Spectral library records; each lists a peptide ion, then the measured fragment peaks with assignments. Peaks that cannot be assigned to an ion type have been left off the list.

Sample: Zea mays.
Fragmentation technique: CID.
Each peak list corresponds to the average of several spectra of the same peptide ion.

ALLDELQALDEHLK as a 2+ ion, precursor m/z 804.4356
229.114,"5" int LD
245.071,"4" int DE
260.193,"4" y2
298.207,"10" b3
342.198,"7" int LLD
397.248,"15" y3
413.232,"23" b4
429.191,"20" int ALDE
486.212,"5" int DELQ
508.282,"4" y4-H2O
514.279,"16" a5
524.263,"10" b5-H2O
526.290,"25" y4
533.790,"4" y9++
542.273,"53" b5
589.305,"4" y10-H2O++
598.311,"7" y10++
623.305,"5" y5-H2O
627.361,"19" a6
637.345,"6" b6-H2O
641.316,"52" y5
655.356,"33" b6
655.823,"16" y11++
703.360,"6" y12-H2O++
703.857,"9" y12-NH3++
712.365,"49" y12++
754.398,"55" y6
765.401,"4" b7-H2O
768.906,"12" y13++
795.420,"11" parent-H2O++
795.917,"15" parent-NH3++
825.435,"100" y7
836.437,"3" b8-H2O
854.450,"20" b8
935.482,"11" y8-H2O
936.468,"30" y8-NH3
953.491,"87" y8
967.533,"5" b9
1066.575,"47" y9
1082.562,"4" b10
1177.607,"4" y10-H2O
1195.617,"19" y10
1310.641,"30" y11
1423.726,"9" y12
Estimated probability: 99%

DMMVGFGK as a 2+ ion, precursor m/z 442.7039
219.077,"9" a2
247.067,"7" b2
288.130,"8" int MVG
351.202,"17" y3
352.200,"6" y3 M+1
408.219,"34" y4
409.217,"5" y4 M+1
507.284,"57" y5
638.322,"100" y6
Estimated probability: 99%

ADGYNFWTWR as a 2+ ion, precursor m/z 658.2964
335.130,"8" int GYN
361.192,"8" y2
462.239,"45" y3
482.200,"4" int GYNF
504.172,"11" b5-NH3
521.198,"14" b5
648.318,"100" y4
649.780,"15" parent-NH3++
650.244,"7" b6-H2O
668.258,"11" b6
795.386,"75" y5
837.312,"6" b7-NH3
892.399,"11" y6-NH3
909.428,"71" y6
1072.491,"6" y7
1129.515,"17" y8
Estimated probability: 99%